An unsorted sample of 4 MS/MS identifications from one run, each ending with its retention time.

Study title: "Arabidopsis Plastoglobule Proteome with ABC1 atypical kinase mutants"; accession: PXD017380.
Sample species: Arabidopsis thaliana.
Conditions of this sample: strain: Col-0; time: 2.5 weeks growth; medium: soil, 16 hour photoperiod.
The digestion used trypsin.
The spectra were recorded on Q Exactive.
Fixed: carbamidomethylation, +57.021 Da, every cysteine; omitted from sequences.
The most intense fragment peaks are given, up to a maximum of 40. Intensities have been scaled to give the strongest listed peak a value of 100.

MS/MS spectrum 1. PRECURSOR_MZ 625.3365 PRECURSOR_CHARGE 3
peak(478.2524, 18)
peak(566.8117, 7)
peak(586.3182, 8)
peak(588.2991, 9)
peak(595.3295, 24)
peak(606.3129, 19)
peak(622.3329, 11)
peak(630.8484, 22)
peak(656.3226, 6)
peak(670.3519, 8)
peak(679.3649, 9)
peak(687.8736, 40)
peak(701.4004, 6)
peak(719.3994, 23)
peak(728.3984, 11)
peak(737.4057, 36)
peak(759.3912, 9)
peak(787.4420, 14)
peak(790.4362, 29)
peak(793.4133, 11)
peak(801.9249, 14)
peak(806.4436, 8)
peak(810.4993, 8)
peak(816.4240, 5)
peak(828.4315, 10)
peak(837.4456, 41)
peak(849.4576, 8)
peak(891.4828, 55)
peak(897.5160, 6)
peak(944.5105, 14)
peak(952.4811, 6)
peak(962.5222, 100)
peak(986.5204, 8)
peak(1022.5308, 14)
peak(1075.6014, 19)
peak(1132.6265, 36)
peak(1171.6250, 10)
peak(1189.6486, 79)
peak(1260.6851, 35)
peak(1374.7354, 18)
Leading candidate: SLAEVNAGGIATAIQHHGK - confident
Fragment ions:
peak(478.2524, 18) y4
peak(566.8117, 7) y11++
peak(586.3182, 8) y12-H2O++
peak(588.2991, 9) ?
peak(595.3295, 24) y12++
peak(606.3129, 19) y5
peak(622.3329, 11) y13-NH3++
peak(630.8484, 22) y13++
peak(656.3226, 6) ?
peak(670.3519, 8) ?
peak(679.3649, 9) ?
peak(687.8736, 40) y14++
peak(701.4004, 6) ?
peak(719.3994, 23) y6
peak(728.3984, 11) y15-H2O++
peak(737.4057, 36) y15++
peak(759.3912, 9) ?
peak(787.4420, 14) ?
peak(790.4362, 29) y7
peak(793.4133, 11) y16-NH3++
peak(801.9249, 14) y16++
peak(806.4436, 8) ?
peak(810.4993, 8) ?
peak(816.4240, 5) ?
peak(828.4315, 10) y17-H2O++
peak(837.4456, 41) y17++
peak(849.4576, 8) ?
peak(891.4828, 55) y8
peak(897.5160, 6) ?
peak(944.5105, 14) y9-H2O
peak(952.4811, 6) ?
peak(962.5222, 100) y9
peak(986.5204, 8) ?
peak(1022.5308, 14) ?
peak(1075.6014, 19) y10
peak(1132.6265, 36) y11
peak(1171.6250, 10) ?
peak(1189.6486, 79) y12
peak(1260.6851, 35) y13
peak(1374.7354, 18) y14
Eluted at 30.5 min

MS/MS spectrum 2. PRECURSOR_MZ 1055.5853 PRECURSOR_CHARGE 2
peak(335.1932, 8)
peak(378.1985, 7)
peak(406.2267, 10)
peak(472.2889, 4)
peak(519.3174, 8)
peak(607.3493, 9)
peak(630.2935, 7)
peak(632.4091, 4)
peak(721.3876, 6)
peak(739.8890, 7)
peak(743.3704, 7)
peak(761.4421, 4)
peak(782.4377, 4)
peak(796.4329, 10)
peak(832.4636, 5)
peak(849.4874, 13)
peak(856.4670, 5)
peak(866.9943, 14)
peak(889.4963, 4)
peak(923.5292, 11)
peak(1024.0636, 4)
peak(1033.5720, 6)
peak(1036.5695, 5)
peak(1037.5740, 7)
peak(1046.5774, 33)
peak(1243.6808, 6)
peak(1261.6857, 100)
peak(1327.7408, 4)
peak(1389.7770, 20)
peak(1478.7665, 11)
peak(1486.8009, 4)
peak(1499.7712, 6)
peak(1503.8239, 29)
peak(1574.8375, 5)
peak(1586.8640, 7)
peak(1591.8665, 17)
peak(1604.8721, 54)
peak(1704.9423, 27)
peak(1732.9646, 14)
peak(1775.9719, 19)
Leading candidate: TYLKTNKPQFQEIIASTK - confident
Fragment ions:
peak(335.1932, 8) y3
peak(378.1985, 7) b3
peak(406.2267, 10) y4
peak(472.2889, 4) internal KTNK
peak(519.3174, 8) y5
peak(607.3493, 9) b5
peak(630.2935, 7) internal PQFQE
peak(632.4091, 4) y6
peak(721.3876, 6) b6
peak(739.8890, 7) b12++
peak(743.3704, 7) internal PQFQEI
peak(761.4421, 4) y7
peak(782.4377, 4) ?
peak(796.4329, 10) b13++
peak(832.4636, 5) b7-NH3
peak(849.4874, 13) b7
peak(856.4670, 5) ?
peak(866.9943, 14) y15++
peak(889.4963, 4) y8
peak(923.5292, 11) y16++
peak(1024.0636, 4) ?
peak(1033.5720, 6) ?
peak(1036.5695, 5) y9
peak(1037.5740, 7) ?
peak(1046.5774, 33) prec-H2O++
peak(1243.6808, 6) y11-H2O
peak(1261.6857, 100) y11
peak(1327.7408, 4) ?
peak(1389.7770, 20) y12
peak(1478.7665, 11) b12
peak(1486.8009, 4) y13-NH3
peak(1499.7712, 6) ?
peak(1503.8239, 29) y13
peak(1574.8375, 5) b13-NH3
peak(1586.8640, 7) y14-H2O
peak(1591.8665, 17) b13
peak(1604.8721, 54) y14
peak(1704.9423, 27) b14
peak(1732.9646, 14) y15
peak(1775.9719, 19) b15
Eluted at 29.8 min

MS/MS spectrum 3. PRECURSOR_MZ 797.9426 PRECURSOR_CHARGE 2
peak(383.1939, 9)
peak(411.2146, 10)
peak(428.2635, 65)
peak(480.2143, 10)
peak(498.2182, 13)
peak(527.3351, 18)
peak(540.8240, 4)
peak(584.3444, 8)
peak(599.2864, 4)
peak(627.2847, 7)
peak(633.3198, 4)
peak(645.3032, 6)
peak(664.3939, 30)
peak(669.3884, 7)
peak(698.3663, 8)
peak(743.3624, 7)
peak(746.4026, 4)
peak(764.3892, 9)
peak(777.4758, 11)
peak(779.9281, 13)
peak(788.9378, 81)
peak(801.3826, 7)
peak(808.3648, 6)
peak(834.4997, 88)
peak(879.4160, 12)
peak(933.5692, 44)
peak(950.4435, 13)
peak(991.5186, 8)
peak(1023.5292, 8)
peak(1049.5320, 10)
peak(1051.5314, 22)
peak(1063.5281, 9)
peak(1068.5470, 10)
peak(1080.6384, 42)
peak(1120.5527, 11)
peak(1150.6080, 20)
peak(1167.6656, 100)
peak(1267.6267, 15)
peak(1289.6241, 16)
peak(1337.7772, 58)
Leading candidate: QEGLSFVGLHVPVGR - confident
Fragment ions:
peak(383.1939, 9) ?
peak(411.2146, 10) ?
peak(428.2635, 65) y4
peak(480.2143, 10) ?
peak(498.2182, 13) b5-NH3
peak(527.3351, 18) y5
peak(540.8240, 4) y10++
peak(584.3444, 8) y11++
peak(599.2864, 4) ?
peak(627.2847, 7) ?
peak(633.3198, 4) ?
peak(645.3032, 6) ?
peak(664.3939, 30) y6
peak(669.3884, 7) y13++
peak(698.3663, 8) ?
peak(743.3624, 7) ?
peak(746.4026, 4) ?
peak(764.3892, 9) ?
peak(777.4758, 11) y7
peak(779.9281, 13) ?
peak(788.9378, 81) prec-H2O++
peak(801.3826, 7) b8-NH3
peak(808.3648, 6) ?
peak(834.4997, 88) y8
peak(879.4160, 12) ?
peak(933.5692, 44) y9
peak(950.4435, 13) ?
peak(991.5186, 8) ?
peak(1023.5292, 8) ?
peak(1049.5320, 10) ?
peak(1051.5314, 22) b10-NH3
peak(1063.5281, 9) ?
peak(1068.5470, 10) b10
peak(1080.6384, 42) y10
peak(1120.5527, 11) ?
peak(1150.6080, 20) b11-NH3
peak(1167.6656, 100) y11
peak(1267.6267, 15) ?
peak(1289.6241, 16) ?
peak(1337.7772, 58) y13
Eluted at 36.1 min

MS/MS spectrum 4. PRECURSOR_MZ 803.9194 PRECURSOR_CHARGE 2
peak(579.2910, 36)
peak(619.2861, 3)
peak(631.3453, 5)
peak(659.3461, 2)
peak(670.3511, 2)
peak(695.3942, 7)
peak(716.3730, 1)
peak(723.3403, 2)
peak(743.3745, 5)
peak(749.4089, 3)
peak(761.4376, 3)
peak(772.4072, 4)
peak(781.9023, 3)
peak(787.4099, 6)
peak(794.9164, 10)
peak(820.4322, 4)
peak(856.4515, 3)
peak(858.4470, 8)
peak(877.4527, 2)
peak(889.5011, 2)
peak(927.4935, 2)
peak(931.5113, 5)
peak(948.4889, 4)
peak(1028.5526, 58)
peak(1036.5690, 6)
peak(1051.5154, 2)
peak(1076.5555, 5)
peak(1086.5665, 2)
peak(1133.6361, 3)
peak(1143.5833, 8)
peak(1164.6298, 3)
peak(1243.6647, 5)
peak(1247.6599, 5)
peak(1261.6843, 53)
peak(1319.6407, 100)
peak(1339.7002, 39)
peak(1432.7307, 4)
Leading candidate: [-17.0265]-QRPVDGLAGAQQDLR - confident
Fragment ions:
peak(579.2910, 36) b5
peak(619.2861, 3) b6-NH3
peak(631.3453, 5) ?
peak(659.3461, 2) y5
peak(670.3511, 2) y13++
peak(695.3942, 7) ?
peak(716.3730, 1) ?
peak(723.3403, 2) ?
peak(743.3745, 5) ?
peak(749.4089, 3) b7
peak(761.4376, 3) ?
peak(772.4072, 4) ?
peak(781.9023, 3) ?
peak(787.4099, 6) y7
peak(794.9164, 10) prec-H2O++
peak(820.4322, 4) b8
peak(856.4515, 3) ?
peak(858.4470, 8) y8
peak(877.4527, 2) b9
peak(889.5011, 2) ?
peak(927.4935, 2) ?
peak(931.5113, 5) ?
peak(948.4889, 4) b10
peak(1028.5526, 58) y10
peak(1036.5690, 6) ?
peak(1051.5154, 2) ?
peak(1076.5555, 5) b11
peak(1086.5665, 2) ?
peak(1133.6361, 3) ?
peak(1143.5833, 8) y11
peak(1164.6298, 3) ?
peak(1243.6647, 5) ?
peak(1247.6599, 5) ?
peak(1261.6843, 53) ?
peak(1319.6407, 100) b13
peak(1339.7002, 39) y13
peak(1432.7307, 4) b14
Apparently also in the isolation window: TNKPQFQEIIASTK, 2+, precursor 802.94. Ions: 716.3730: b6, 889.5011: y8, 1036.5690: y9, 1086.5665: b9, 1164.6298: y10, 1261.6843: y11
Eluted at 31.4 min